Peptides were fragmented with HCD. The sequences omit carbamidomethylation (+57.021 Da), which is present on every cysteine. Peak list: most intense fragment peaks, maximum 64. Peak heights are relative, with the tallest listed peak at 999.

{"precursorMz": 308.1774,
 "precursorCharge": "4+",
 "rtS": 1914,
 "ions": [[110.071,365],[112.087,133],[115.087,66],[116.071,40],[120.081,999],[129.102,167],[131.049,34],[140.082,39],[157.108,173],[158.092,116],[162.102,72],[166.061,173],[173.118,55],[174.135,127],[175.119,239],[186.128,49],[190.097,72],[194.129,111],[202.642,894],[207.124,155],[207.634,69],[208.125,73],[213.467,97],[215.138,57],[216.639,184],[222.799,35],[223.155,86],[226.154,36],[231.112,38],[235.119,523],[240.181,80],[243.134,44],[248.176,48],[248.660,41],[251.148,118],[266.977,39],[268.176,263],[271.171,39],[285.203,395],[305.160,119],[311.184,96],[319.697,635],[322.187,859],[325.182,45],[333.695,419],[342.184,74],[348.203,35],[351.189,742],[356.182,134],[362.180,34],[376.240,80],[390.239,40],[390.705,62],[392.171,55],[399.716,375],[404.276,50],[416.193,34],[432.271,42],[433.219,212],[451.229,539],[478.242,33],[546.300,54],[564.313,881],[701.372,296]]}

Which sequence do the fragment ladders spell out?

For the precursor at m/z 308.1774 in charge state 4+, the neutral mass is 1228.680 Da.

The y-ion series, read from the C-terminus, with a start of 19.018 (water plus a proton):
y1 175.119: +156.101 = R
y2 322.187: +147.068 = F
y3 451.229: +129.042 = E
y4 564.313: +113.084 = L/I
y5 701.372: +137.059 = H
From the last y ion to the intact peptide (MH+): 528.32 = an unassigned stretch

b ladder (N-terminus first), start = proton (1.007):
b2 285.203: +284.196 = possibly K + R
b3 432.271: +147.068 = F

Between the cleavages of b 432.271 and y 701.372, by the precursor mass: 97.05 = P

The steps fix [gap 284.196]FPHLEFR, where a mass stands for residues that they leave open. Each L may be isoleucine.

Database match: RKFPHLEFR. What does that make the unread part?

284.196 = RK (calculated 284.196)
Calculated mass 1228.683 Da; observed 1228.680 Da.

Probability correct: 0.99
Assignments:
110.071 → imm. H
112.087 → imm. R-NH3
120.081 → imm. F
157.108 → y1-H2O
158.092 → y1-NH3
175.119 → y1
207.124 → int PH-CO
207.634 → b3-H2O++
208.125 → b3-NH3++
215.138 → int LE-CO
216.639 → b3++
222.799 → b5+++
223.155 → int HL-CO
235.119 → int PH
243.134 → int LE
251.148 → int HL
268.176 → b2-NH3
285.203 → b2
305.160 → y2-NH3
322.187 → y2
325.182 → b5-NH3++
333.695 → b5++
342.184 → y5-H2O++
348.203 → int PHL
351.189 → y5++
390.239 → b6++
399.716 → y6++
404.276 → a3
432.271 → b3
433.219 → y3-H2O
451.229 → y3
546.300 → y4-H2O
564.313 → y4
701.372 → y5